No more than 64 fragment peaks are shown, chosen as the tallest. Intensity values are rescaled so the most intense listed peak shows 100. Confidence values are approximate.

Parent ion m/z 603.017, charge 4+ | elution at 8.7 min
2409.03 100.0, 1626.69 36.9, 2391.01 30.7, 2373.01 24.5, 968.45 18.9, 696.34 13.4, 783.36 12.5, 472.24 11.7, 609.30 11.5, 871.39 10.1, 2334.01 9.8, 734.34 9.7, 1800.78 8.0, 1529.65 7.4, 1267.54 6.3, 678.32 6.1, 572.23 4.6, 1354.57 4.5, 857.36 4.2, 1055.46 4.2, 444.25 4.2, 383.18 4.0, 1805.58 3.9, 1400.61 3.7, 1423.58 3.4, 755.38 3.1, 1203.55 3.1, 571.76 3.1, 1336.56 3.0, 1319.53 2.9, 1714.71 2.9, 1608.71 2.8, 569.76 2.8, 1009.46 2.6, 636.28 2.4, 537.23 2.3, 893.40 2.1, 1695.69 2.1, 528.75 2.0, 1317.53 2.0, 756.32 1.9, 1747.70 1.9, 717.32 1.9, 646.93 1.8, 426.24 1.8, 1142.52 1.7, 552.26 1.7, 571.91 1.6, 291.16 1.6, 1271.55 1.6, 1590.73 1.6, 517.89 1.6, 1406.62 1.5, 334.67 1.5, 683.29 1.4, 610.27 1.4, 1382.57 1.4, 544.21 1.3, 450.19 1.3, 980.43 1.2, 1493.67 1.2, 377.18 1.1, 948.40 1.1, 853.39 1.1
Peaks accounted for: 450.19 [y5] | 734.34 [y7 +QR] | 871.39 [y8 +H] | 968.45 [y9 +P] | 1055.46 [y10 +S] | 1142.52 [y11 +S] | 571.76 [y11^2+] | 1271.55 [y12 +E] | 636.28 [y12^2+] | 1400.61 [y13 +E] | 1529.65 [y14 +E] | 1626.69 [y15 +P] | 857.36 [y16^2+ +S] | 571.91 [y16^3+] | 1800.78 [y17 +S] | 472.24 [b4] | 609.30 [b5 +H] | 696.34 [b6 +S] | 783.36 [b7 +S] | 1009.46 [b9 +PE] | 569.76 [b10^2+ +E] | 1267.54 [b11 +E] | 1354.57 [b12 +S] | 980.43 [b17^2+] | 2334.01 [b21] | 717.32 [y7-NH3] | 853.39 [y8-H2O] | 1382.57 [y13-H2O] | 756.32 [y14-H2O^2+] | 1608.71 [y15-H2O] | 1695.69 [y16-H2O] | 678.32 [b6-H2O] | 383.18 [b7-H2O^2+] | 1336.56 [b12-H2O] | 1423.58 [b13-H2O] | 893.40 [b16-H2O^2+] | 444.25 [a4] | 755.38 [a7] | 2409.03 [precursor]
Proposed peptides:
1) RVSEHSSPEEESSPHQRTSGEG, 99%
Mods: none | Elemental formula: C95H149N33O41 | Calculated mass: 2408.0589 Da | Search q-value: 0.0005 | Protein match: Protein phosphatase 1 regulatory subunit 1B (Ppp1r1b, Q6J4I0) | Taxon: Rattus norvegicus | Observed mass: 2408.039 Da

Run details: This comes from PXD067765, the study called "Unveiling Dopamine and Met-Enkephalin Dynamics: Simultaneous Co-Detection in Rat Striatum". Material from Rattus norvegicus was analysed. The sample: material: striatal slice releasate; extract: C18 microbead capture. A protease was not used on the sample before the peptides were measured. The measurements were made on timsTOF Pro 2.